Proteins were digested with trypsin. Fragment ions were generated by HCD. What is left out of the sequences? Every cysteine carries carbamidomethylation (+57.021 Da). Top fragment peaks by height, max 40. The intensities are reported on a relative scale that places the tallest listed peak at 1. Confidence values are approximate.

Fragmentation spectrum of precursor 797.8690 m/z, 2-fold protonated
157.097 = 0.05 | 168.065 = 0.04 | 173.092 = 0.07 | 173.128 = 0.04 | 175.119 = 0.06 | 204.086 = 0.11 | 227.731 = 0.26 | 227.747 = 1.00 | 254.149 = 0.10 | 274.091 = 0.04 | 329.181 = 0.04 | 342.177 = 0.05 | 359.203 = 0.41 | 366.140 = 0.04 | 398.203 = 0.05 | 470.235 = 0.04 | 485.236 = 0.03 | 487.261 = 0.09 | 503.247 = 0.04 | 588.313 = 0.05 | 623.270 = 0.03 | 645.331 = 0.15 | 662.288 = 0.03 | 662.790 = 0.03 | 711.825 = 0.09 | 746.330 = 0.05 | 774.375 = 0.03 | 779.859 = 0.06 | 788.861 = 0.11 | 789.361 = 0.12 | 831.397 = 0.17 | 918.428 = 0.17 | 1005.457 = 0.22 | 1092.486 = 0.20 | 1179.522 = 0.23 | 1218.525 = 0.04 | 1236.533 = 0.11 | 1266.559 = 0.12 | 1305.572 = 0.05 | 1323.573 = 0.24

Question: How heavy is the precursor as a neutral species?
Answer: Computed: 1593.723 Da. Method: (m/z − 1.00728) × 2.

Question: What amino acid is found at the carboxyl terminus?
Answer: Arginine, written R.

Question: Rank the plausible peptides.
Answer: ATVGSSSSSGEGTQPSR
Probability: 99%

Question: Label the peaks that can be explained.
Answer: 359.203 y(3), 1323.573 y(14), 1179.522 y(12), 1005.457 y(10), 1092.486 y(11), 918.428 y(9), 831.397 y(8), 645.331 y(6), 789.361 parent-NH3^2, 1266.559 y(13), 1236.533 b(14), 788.861 parent-H2O^2, 254.149 b(3)-H2O, 711.825 y(15)^2, 487.261 y(4), 173.092 b(2), 175.119 y(1), 342.177 y(3)-NH3, 398.203 b(5)-H2O, 746.330 b(9)-H2O, 157.097 internal VG, 588.313 y(5), 1305.572 y(14)-H2O, 329.181 b(4), 470.235 y(4)-NH3, 503.247 b(6), 1218.525 b(14)-H2O, 485.236 b(6)-H2O, 774.375 y(7), 662.790 y(14)^2+i, 662.288 y(14)^2

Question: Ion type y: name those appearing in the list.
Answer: y1, y3, y4, y5, y6, y7, y8, y9, y10, y11, y12, y13, y14 and y15.

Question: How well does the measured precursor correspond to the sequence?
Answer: The error is +0.2 ppm relative to the theoretical m/z of 797.8688.

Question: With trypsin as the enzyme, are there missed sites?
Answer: There are none.